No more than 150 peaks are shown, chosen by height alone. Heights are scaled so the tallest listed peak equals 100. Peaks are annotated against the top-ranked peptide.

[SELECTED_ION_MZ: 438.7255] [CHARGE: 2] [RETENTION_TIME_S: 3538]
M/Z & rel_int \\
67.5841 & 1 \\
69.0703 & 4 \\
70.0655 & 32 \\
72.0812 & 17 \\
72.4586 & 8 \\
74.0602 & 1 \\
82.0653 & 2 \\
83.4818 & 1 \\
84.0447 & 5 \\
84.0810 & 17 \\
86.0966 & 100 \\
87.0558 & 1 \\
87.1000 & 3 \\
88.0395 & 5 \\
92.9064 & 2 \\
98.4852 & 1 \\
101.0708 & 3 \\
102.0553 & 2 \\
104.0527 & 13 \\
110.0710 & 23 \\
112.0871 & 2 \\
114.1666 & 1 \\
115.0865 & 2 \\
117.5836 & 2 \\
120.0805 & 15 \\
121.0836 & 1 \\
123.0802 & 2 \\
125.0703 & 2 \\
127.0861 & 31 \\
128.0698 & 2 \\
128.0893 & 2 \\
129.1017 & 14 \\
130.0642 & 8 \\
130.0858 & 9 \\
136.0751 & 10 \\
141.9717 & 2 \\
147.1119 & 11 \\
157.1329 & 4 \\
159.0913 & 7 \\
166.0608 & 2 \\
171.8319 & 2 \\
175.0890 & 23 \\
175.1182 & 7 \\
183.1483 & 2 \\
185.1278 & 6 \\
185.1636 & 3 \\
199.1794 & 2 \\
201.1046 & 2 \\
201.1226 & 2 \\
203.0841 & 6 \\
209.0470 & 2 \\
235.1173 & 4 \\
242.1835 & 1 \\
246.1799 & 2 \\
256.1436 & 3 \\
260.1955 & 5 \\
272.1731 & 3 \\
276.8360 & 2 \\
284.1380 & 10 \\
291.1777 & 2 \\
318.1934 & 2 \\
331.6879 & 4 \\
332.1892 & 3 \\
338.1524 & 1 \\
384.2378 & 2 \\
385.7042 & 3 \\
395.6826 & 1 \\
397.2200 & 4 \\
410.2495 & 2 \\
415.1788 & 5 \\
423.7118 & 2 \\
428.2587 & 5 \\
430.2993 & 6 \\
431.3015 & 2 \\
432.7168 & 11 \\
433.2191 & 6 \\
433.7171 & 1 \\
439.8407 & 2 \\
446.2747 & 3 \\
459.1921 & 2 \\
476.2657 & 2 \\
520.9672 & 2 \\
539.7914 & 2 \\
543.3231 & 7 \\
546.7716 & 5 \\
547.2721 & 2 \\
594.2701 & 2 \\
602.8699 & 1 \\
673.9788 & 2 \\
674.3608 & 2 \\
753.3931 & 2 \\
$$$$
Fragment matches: 147.1119 -> y1+ +K, 260.1955 -> y2+ +L, 446.2747 -> y3+ +W, 543.3231 -> y4+ +P, 674.3608 -> y5+ +M, 203.0841 -> b2+ +AM, 129.1017 -> y1-H2O+, 130.0858 -> y1-NH3+, 242.1835 -> y2-H2O+, 175.0890 -> a2+, 256.1436 -> PW-CO internal, 284.1380 -> PW internal, 397.2200 -> PWL internal, 415.1788 -> MPW internal, 70.0655 -> immonium P, 84.0810 -> immonium K-NH3, 86.0966 -> immonium L/I, 104.0527 -> immonium M, 159.0913 -> immonium W, 87.1000 -> immonium L/I iso1
Leading candidate: AMMPWLK (secure)
Mods: none; Bond coverage: 5 of 6; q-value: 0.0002; From protein: Ketol-acid reductoisomerase (NADP(+)) (ilvC, A0A0K2G8M2); Position in protein: 321-327; Measured neutral mass: 875.436 Da; Residues the ladder does not order: A1-M2

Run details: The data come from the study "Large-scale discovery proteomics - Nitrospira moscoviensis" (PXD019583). The sample analysed here came from Nitrospira moscoviensis. Sample conditions: run type: fraction series; strain: M-1; genome: NZ_CP011801.1; material: cells; medium: NOB mineral salts medium with nitrite; setting: membrane bioreactor, steady state; extract: soluble protein fraction, high pH reversed-phase fractionated; fraction: high pH fraction 6. The peptides come from proteins digested with trypsin. MS used: Q Exactive.